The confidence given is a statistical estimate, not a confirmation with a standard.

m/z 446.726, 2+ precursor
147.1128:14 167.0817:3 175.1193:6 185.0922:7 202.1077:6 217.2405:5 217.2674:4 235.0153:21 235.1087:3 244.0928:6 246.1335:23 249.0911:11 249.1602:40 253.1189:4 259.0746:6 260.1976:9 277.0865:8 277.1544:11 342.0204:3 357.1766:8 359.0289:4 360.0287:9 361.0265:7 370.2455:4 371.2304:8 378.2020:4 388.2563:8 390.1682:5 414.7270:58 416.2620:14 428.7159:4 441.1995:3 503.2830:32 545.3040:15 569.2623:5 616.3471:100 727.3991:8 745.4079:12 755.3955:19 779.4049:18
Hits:
1. M(ox)ELDQLK, 99%
Molecular formula: C37H65N9O14S | Bonds covered: 6 of 6 | Species: Danio rerio
Assigned peaks:
147.1128:14 [y1] 167.0817:3 [?] 175.1193:6 [?] 185.0922:7 [?] 202.1077:6 [?] 217.2405:5 [?] 217.2674:4 [?] 235.0153:21 [?] 235.1087:3 [?] 244.0928:6 [?] 246.1335:23 [?] 249.0911:11 [a2] 249.1602:40 [?] 253.1189:4 [?] 259.0746:6 [b2-H2O] 260.1976:9 [y2] 277.0865:8 [b2] 277.1544:11 [?] 342.0204:3 [?] 357.1766:8 [internal LDQ] 359.0289:4 [?] 360.0287:9 [?] 361.0265:7 [?] 370.2455:4 [y3-H2O] 371.2304:8 [y3-NH3] 378.2020:4 [?] 388.2563:8 [y3] 390.1682:5 [b3] 414.7270:58 [precursor-CH4SO^2+] 416.2620:14 [?] 428.7159:4 [?] 441.1995:3 [b4-CH4SO] 503.2830:32 [y4] 545.3040:15 [?] 569.2623:5 [?] 616.3471:100 [?] 727.3991:8 [y6-H2O] 745.4079:12 [y6] 755.3955:19 [?] 779.4049:18 [?]

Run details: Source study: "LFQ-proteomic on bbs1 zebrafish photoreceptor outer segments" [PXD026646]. The sample is from Danio rerio. Conditions of this sample: material: photoreceptor outer segments (retina); genotype: bbs1 knockout; time: adult, 5 months; extract: sucrose gradient enriched outer segments. The digestion used trypsin. Spectra were recorded on Q Exactive HF using HCD fragmentation.